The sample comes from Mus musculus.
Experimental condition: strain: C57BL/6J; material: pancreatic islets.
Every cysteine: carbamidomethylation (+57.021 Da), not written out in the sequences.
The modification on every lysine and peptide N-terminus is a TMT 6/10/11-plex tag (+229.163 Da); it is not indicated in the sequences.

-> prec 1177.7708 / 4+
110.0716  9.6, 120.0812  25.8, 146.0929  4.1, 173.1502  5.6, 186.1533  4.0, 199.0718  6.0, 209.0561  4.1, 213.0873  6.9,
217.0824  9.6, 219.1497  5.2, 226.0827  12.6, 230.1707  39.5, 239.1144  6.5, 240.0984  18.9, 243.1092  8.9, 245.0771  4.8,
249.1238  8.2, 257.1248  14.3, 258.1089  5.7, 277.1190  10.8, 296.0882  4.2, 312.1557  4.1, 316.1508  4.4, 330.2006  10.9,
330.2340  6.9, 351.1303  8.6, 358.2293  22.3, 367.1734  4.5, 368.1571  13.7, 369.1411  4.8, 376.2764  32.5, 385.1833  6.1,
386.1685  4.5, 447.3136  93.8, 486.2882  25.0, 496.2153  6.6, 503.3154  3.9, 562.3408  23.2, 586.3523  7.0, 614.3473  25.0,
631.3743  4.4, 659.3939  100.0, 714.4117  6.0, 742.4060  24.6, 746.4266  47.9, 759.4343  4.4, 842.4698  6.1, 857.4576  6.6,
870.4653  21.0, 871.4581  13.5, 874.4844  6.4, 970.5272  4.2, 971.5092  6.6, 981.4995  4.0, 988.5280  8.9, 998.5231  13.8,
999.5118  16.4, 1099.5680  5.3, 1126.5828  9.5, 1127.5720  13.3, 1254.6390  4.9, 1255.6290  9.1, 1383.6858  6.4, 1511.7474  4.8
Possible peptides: no peptide assigned
Precursor neutral mass: 4707.054 Da